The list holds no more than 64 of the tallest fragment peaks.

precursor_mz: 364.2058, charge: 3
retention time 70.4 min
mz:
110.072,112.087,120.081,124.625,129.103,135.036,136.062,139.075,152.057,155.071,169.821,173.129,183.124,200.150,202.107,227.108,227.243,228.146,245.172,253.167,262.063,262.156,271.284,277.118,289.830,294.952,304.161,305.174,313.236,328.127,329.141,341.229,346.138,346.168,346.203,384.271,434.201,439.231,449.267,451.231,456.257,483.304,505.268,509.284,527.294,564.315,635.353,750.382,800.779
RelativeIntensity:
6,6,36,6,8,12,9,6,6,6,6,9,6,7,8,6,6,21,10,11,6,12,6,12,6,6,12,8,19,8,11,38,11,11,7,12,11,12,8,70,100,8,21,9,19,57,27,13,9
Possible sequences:
- RAIDALREF (high, 99%)
Mods: none
Formula: C48H79N15O14
Error: +2.3 ppm
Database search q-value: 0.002
Protein match: Heterogeneous nuclear ribonucleoprotein R (HNRNPR, O43390)
Position in protein: 63-71
Species: Homo sapiens
Precursor neutral mass: 1089.596 Da
Matched peaks:
451.231	y3+
564.315	y4+
635.353	y5+
750.382	y6+
228.146	b2+
341.229	b3+
456.257	b4+
527.294	b5+
277.118	y2-H2O+
434.201	y3-NH3+
439.231	b4-NH3+
509.284	b5-H2O+
200.150	a2+
313.236	a3+
112.087	imm. R-NH3
120.081	imm. F

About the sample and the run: The sample was prepared from Homo sapiens. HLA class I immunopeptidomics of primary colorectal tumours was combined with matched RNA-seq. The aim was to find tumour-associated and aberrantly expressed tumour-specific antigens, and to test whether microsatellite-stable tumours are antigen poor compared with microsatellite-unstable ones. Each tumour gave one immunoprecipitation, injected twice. The sample: material: primary tumor tissue (colon); clinical group: colorectal adenocarcinoma; extract: HLA class I peptides (W6/32 immunoprecipitation). A protease was not used on the sample before the peptides were measured. Mass spectrometer used: Orbitrap Ascend.